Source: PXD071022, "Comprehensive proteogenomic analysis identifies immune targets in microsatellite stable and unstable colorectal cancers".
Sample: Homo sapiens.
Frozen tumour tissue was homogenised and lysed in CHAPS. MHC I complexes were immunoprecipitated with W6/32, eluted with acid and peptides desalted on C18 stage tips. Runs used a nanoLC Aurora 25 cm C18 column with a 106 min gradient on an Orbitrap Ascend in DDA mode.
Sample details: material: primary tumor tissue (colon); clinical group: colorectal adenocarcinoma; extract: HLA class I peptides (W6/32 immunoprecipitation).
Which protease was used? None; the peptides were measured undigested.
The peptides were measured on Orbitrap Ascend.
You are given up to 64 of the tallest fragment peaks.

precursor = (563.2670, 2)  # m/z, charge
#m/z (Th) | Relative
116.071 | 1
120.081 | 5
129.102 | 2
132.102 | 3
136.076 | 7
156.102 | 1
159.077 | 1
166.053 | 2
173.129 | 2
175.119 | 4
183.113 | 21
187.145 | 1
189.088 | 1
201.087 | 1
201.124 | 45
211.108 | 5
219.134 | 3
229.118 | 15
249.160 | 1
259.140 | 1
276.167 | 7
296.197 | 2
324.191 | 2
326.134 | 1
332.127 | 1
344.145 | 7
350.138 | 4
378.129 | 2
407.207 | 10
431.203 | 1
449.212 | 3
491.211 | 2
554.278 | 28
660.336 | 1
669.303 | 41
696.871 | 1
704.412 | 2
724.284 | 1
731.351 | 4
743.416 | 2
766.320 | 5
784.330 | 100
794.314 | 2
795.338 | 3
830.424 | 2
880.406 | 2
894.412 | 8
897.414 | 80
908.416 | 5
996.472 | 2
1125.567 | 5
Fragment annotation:
y1 +R: 175.119
y2 +T: 276.167
y3 +M: 407.207
y4 +F: 554.278
y5 +D: 669.303
y6 +D: 784.330
y7 +I: 897.414
y7++: 449.212
b2 +EV: 229.118
y2-NH3: 259.140
y6-H2O: 766.320
b2-H2O: 211.108
b3-H2O: 324.191
a2: 201.124
int. IDD: 344.145
int. DDF: 378.129
int. IDDF: 491.211
immonium F: 120.081
Plausible peptides:
- EVIDDFMTR (prob. 0.99)
PTMs: none
Chemical formula: C48H76N12O17S
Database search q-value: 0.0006
Protein's organism: Homo sapiens
Precursor neutral mass: 1124.519 Da
Stretches of unproven order: E1-V2